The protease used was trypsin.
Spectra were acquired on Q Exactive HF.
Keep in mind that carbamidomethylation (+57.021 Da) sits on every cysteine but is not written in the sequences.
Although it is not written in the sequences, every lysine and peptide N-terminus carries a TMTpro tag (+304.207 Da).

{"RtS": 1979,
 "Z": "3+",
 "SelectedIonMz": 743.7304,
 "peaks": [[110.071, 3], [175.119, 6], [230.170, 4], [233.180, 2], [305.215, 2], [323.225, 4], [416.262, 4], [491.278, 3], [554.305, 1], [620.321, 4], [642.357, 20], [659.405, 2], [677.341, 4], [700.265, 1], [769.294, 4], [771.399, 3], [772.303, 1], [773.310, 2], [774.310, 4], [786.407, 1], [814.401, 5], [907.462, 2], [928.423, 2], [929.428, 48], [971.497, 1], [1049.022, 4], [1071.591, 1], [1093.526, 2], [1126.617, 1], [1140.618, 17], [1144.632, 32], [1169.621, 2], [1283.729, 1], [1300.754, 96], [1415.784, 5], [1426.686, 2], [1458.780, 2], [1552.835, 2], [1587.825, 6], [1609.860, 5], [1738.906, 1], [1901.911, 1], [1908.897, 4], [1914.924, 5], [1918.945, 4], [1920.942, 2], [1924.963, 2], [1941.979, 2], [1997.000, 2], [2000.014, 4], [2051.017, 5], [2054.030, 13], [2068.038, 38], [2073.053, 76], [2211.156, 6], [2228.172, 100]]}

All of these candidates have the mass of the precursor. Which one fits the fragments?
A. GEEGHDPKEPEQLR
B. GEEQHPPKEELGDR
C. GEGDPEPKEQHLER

Choose A, GEEGHDPKEPEQLR.

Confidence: confident, 99%
Ions assigned:
175.12: y1
416.26: y3
642.36: y5
771.40: y6
1300.75: y8
1415.78: y9
1552.84: y10
1609.86: y11
1738.91: y12
491.28: b2
620.32: b3
677.34: b4
814.40: b5
929.43: b6
1458.78: b8
1587.83: b9
907.46: b11²⁺
1941.98: b12
971.50: b12²⁺
1283.73: y8-NH3
1924.96: b12-NH3
786.41: a5
659.41: int(PKE)
110.07: imm. H
305.22: whole tag